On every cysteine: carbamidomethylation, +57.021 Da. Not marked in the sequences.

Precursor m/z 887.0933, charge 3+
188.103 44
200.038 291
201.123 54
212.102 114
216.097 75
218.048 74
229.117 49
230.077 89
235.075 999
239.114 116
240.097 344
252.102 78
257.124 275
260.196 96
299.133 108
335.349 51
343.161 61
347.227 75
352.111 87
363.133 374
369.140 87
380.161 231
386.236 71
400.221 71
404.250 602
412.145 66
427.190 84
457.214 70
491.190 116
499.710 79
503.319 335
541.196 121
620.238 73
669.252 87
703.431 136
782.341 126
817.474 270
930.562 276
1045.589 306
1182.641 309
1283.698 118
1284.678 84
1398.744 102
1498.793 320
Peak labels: 260.196 -> y2, 347.227 -> y3, 404.250 -> y4, 503.319 -> y5, 703.431 -> y7, 817.474 -> y8, 930.562 -> y9, 1045.589 -> y10, 1182.641 -> y11, 1283.698 -> y12, 1498.793 -> y14, 235.075 -> b2, 363.133 -> b3, 491.190 -> b4, 620.238 -> b5, 386.236 -> y4-H2O, 299.133 -> b3-CH4SO, 427.190 -> b4-CH4SO, 188.103 -> int(TN-CO), 201.123 -> int(SI), 216.097 -> int(TN), 229.117 -> int(DI), 230.077 -> int(ND), 239.114 -> int(TH), 257.124 -> int(QQ), 343.161 -> int(NDI)
Sequence: SM[+15.9949]QQEANDIQTNTHDINSIVGSIK
Chance of being right: 99%
Chemical formula: C108H179N33O43S | Theoretical neutral mass: 2658.2555 Da | Cleavages seen: 15 of 23 | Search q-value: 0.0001 | Observed mass: 2658.258 Da | Order not fixed by the main ion series: S1-M2, A6-Q10, T11-N12, S18-I19, I23-K24

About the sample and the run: Recorded for this sample: organism: Helicobacter pylori. Protein digestion was performed with trypsin.